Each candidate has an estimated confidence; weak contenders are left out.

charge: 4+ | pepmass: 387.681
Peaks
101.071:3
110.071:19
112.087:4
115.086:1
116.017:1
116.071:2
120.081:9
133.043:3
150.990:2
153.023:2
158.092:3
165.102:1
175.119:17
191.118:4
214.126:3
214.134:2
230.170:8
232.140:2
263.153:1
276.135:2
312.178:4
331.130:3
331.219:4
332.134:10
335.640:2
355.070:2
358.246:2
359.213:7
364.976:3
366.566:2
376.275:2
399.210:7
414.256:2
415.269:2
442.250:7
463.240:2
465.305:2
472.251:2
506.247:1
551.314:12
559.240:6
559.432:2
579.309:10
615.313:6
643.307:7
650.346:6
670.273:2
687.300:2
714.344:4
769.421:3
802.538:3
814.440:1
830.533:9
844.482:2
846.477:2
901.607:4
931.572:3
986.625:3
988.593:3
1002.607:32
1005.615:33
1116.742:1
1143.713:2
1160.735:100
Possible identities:
1) [TMT6plex]-EM[Oxidation]HAFQC[Carbamidomethyl]SHR, probability 99%
Mods: a TMT 6/10/11-plex tag on the N-terminus, oxidation on M2 and carbamidomethylation on C7
Elemental formula: C61[13C]4H99N20[15N]O19S2
Intensity explained: 34%
Order not fixed by the main ion series: none
Marked peaks:
* 175.119 = y1
* 312.178 = y2
* 399.210 = y3
* 559.240 = y4
* 687.300 = y5
* 359.213 = b1
* 506.247 = b2
* 643.307 = b3
* 714.344 = b4
* 158.092 = y1-17
* 670.273 = y5-17
* 335.640 = y5-17^2
* 442.250 = b2-64
* 579.309 = b3-64
* 650.346 = b4-64
* 331.219 = a1
* 615.313 = a3
* 101.071 = Imm-Q
* 110.071 = Imm-H
* 112.087 = Imm-R-17
* 120.081 = Imm-F
* 133.043 = Imm-C(cam)
* 230.170 = intact tag

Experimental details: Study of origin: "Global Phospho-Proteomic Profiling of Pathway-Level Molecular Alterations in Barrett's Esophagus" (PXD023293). Species of origin: Homo sapiens. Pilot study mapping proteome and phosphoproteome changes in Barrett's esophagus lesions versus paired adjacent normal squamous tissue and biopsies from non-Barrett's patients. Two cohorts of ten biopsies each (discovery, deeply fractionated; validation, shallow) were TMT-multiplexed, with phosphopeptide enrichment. Proteins were proteolysed with trypsin. Acquired on Q Exactive HF-X. Fragments with a clear isotope pattern were recalculated as singly charged ions.